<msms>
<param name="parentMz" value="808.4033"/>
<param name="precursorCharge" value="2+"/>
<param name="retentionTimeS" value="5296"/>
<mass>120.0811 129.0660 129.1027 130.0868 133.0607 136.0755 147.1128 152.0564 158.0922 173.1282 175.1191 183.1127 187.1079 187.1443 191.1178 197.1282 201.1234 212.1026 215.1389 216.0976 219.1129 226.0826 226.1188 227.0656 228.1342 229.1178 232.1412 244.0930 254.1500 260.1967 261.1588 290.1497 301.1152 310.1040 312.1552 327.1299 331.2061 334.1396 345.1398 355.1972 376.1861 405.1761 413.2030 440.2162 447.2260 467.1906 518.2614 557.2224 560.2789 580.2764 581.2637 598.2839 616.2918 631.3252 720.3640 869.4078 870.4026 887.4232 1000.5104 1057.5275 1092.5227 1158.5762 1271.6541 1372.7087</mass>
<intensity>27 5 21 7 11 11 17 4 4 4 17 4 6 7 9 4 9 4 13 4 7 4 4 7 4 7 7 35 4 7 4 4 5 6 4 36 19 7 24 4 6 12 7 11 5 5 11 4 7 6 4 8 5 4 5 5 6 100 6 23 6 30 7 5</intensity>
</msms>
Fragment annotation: 158.0922 [y1-NH3]; 175.1191 [y1]; 187.1443 [internal TL-CO]; 197.1282 [internal TL-H2O]; 215.1389 [internal TL]; 216.0976 [a2]; 226.0826 [b2-H2O]; 227.0656 [b2-NH3]; 232.1412 [y2]; 244.0930 [b2]; 327.1299 [b3-H2O]; 331.2061 [y3]; 345.1398 [b3]; 440.2162 [b4-H2O]; 557.2224 [internal PTEND]; 560.2789 [y5]; 598.2839 [b6-H2O]; 616.2918 [b6]; 869.4078 [y8-H2O]; 870.4026 [y8-NH3]; 887.4232 [y8]; 1000.5104 [y9]; 1057.5275 [y10]; 1158.5762 [y11]; 1271.6541 [y12]; 1372.7087 [y13]
Ranked matches:
1) DQTLTGIPTENDVGR (high)
Modified residues: none | Theoretical neutral mass: 1614.7849 Da | Intensity explained: 59% | Bonds covered: 10 of 14 | Order not fixed by the main ion series: D1-Q2, P8-E10, N11-D12

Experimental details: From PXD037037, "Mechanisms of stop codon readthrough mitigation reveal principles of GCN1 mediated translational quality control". The study's record names Caenorhabditis elegans and Homo sapiens. Digestion was done with trypsin. The measurements used Q Exactive HF as the mass spectrometer and HCD for fragmentation.